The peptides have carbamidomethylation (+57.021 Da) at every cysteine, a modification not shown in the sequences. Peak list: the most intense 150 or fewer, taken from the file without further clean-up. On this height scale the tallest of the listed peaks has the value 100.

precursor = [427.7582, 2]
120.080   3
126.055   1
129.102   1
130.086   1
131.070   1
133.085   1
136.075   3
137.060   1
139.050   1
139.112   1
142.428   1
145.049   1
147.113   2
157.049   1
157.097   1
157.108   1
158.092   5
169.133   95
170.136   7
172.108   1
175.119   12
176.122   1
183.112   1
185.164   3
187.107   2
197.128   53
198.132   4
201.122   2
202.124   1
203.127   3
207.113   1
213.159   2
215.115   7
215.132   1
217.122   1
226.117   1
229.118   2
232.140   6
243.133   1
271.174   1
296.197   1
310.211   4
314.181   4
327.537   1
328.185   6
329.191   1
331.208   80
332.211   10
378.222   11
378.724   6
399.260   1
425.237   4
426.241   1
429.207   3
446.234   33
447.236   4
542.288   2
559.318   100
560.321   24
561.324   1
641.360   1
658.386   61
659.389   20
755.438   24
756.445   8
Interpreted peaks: int(VG-CO) 129.10, int(VG) 157.10, y1-H2O+ 157.11, y1-NH3+ 158.09, a2+ 169.13, a2+ M+1 170.14, y1+ 175.12, y1+ M+1 176.12, int(VL-CO) 185.16, b2+ 197.13, b2+ M+1 198.13, int(LD-CO) 201.12, int(LD-CO) M+1 202.12, int(VL) 213.16, y2-NH3+ 215.12, int(LD) 229.12, y2+ 232.14, b3+ 296.20, int(PVL) 310.21, y3-NH3+ 314.18, int(VLD) 328.19, int(VLD) M+1 329.19, y3+ 331.21, y3+ M+1 332.21, y7++ 378.22, y7++ M+1 378.72, int(PVLD) 425.24, int(PVLD) M+1 426.24, y4+ 446.23, y4+ M+1 447.24, y5-NH3+ 542.29, y5+ 559.32, y5+ M+1 560.32, y5+ M+2 561.32, y6-NH3+ 641.36, y6+ 658.39, y6+ M+1 659.39, y7+ 755.44, y7+ M+1 756.45
Peptide candidates:
#1 VPVLDVGR 0.99
Elemental formula: C38H67N11O11
Mass error: -0.4 ppm
Intensity explained: 95%
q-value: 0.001
Observed mass: 853.502 Da
Peptide ends: one end was not made by the enzyme
Order not fixed by the main ion series: none

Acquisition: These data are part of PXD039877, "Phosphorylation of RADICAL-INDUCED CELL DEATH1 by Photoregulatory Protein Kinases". Organism(s): Arabidopsis thaliana. The study asks which kinases phosphorylate the plant transcriptional co-regulator RCD1 and where. Recombinant GST-RCD1 was phosphorylated in vitro by each of four photoregulatory protein kinases (PPK1-4) or left without kinase, and phosphopeptides were mapped by LC-MS/MS; an in vivo immunoprecipitate of RCD1 from Arabidopsis was also analysed. Recorded for this sample: material: recombinant GST-RCD1 protein; treatment: in vitro kinase assay with GST-PPK3; extract: TiO2 phosphopeptide enrichment. For digestion, trypsin was used. MS instrument: Q Exactive HF | fragmentation: HCD.